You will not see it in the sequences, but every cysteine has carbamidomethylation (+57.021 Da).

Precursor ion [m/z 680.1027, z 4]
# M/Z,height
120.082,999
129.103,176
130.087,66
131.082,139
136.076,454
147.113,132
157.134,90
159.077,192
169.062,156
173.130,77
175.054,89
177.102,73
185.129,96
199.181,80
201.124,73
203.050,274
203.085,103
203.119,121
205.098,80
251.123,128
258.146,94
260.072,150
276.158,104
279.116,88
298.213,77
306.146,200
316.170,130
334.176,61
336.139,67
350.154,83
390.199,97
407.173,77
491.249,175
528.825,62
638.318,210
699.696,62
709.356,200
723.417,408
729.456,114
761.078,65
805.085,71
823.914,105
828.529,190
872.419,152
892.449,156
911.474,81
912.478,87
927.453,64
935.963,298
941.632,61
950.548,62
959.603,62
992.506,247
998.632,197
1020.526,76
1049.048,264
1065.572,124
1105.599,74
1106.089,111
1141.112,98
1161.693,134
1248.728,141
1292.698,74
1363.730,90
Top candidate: TGFMAILLSHYRPSGTIYAFTNEK
Reliability: confident, 99%
Could also be: n/a
Mods: none; Chemical formula: C125H189N31O35S; Error: +4.9 ppm; Bonds covered: 16 of 23; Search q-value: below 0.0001
Peak assignments:
147.113  y1 +K
276.158  y2 +E
390.199  y3 +N
491.249  y4 +T
638.318  y5 +F
709.356  y6 +A
872.419  y7 +Y
823.914  y14^2
892.449  y15^2 +H
935.963  y16^2 +S
992.506  y17^2 +L
1049.048  y18^2 +L
699.696  y18^3
1105.599  y19^2 +I
1141.112  y20^2 +A
761.078  y20^3
159.077  b2 +TG
306.146  b3 +F
129.103  y1-H2O
130.087  y1-NH3
258.146  y2-H2O
927.453  y16-NH3^2
131.082  a2
157.134  internal AI-CO
173.130  internal LS-CO
177.102  internal GF-CO
185.129  internal AI
201.124  internal LS
203.085  internal MA
205.098  internal GF
251.123  internal FM-CO
279.116  internal FM
298.213  internal AIL
316.170  internal MAI
336.139  internal GFM
350.154  internal FMA
120.082  imm(F)
136.076  imm(Y)

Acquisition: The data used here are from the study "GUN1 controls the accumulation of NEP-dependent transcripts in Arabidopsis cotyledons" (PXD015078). The sample was sourced from Arabidopsis thaliana. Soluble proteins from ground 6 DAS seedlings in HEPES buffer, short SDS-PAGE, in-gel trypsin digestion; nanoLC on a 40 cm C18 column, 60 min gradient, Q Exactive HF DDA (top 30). Recorded for this sample: strain: Col-0; genotype: wild type; material: seedlings (cotyledons); treatment: none (no lincomycin); time: 6 days after sowing; extract: soluble protein fraction. Protease used: trypsin.